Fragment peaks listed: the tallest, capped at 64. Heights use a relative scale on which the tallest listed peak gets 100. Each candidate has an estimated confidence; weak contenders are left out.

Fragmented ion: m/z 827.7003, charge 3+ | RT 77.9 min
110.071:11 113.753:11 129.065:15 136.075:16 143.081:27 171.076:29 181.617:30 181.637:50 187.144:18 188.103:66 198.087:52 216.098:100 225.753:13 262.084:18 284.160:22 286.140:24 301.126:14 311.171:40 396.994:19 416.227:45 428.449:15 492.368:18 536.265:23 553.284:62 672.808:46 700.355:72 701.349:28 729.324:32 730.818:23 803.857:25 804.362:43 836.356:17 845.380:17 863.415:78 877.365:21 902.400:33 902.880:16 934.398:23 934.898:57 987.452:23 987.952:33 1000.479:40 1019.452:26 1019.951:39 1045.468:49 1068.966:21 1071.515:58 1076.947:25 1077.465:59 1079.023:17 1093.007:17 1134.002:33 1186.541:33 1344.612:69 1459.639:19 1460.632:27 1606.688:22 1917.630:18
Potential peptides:
1. NTLDGLNM(ox)FDGTDAHYFHSGPR	near certain
Formula: C107H153N31O36S
Explained intensity: 65%
Cleavages seen: 15 of 21
Residues the ladder does not order: N1-T2, L3-D4, G5-L6, G11-T12, G20-R22
Interpreted peaks: 110.071 imm. H | 136.075 imm. Y | 188.103 a2 | 198.087 b2-H2O | 216.098 b2 | 262.084 internal NM(ox) | 286.140 internal LDG | 311.171 b3-H2O | 416.227 y4 | 536.265 y9^2 | 553.284 y5 | 672.808 y12^2 | 700.355 y6 | 803.857 y14^2 | 804.362 y14^2 iso1 | 845.380 y15-CH4SO^2 | 863.415 y7 | 877.365 y15^2 | 902.400 y16-CH4SO^2 | 934.398 y16^2 | 987.452 y18-CH4SO^2 | 987.952 y18-CH4SO^2 iso1 | 1000.479 y8 | 1019.452 y18^2 | 1019.951 y18^2 iso1 | 1071.515 y9 | 1076.947 b19^2 | 1186.541 y10 | 1344.612 y12 | 1459.639 y13 | 1460.632 y13 iso1 | 1606.688 y14

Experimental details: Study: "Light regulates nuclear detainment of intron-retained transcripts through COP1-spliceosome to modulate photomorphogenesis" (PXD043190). The material is from Arabidopsis thaliana. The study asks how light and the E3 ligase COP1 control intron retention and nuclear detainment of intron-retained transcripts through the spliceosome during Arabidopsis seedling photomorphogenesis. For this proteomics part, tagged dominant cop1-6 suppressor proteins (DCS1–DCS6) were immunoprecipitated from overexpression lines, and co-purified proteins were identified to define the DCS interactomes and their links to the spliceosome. Experimental condition: genotype: DCS1 overexpression (YFP tag); treatment: immunoprecipitation bait DCS1 (YFP tag). The proteins underwent trypsin digestion. Instrument used: Orbitrap Fusion. Fragmentation used: HCD.